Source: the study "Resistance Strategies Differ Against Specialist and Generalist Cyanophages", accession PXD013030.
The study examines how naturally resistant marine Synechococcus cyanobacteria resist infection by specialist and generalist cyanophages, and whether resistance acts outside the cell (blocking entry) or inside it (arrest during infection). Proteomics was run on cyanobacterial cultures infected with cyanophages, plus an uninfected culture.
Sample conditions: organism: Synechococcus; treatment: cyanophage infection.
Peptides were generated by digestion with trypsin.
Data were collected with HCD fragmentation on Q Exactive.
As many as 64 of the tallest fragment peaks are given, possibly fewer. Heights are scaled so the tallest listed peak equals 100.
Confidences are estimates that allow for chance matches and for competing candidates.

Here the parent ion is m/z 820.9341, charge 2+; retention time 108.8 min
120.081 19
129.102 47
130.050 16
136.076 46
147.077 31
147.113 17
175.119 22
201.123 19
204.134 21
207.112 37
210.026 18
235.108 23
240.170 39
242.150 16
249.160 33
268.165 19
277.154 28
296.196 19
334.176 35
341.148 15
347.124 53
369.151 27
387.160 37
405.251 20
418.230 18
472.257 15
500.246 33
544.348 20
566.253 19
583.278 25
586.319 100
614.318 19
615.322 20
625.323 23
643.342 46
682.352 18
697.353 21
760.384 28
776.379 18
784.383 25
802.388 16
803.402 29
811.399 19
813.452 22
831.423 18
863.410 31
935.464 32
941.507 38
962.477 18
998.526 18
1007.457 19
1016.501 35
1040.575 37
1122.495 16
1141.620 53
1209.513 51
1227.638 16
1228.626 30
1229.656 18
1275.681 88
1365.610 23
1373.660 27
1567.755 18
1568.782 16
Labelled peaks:
* 147.113 = y1 +K
* 418.230 = y4 +GDV
* 586.319 = y6 +PA
* 813.452 = y8 +VQ
* 941.507 = y9 +Q
* 1040.575 = y10 +V
* 1141.620 = y11 +T
* 387.160 = b4
* 500.246 = b5 +L
* 129.102 = y1-H2O
* 697.353 = y7-NH3
* 369.151 = b4-H2O
* 583.278 = b6-H2O
* 682.352 = b7-H2O
* 811.399 = b8-NH3
* 341.148 = PAGD internal
Proposed peptide: (cam)-GGSQLTVQVQPAGDVK
Probability correct: 0.50
Lower-ranked matches: other - 0.50
Neutral mass: 1639.854 Da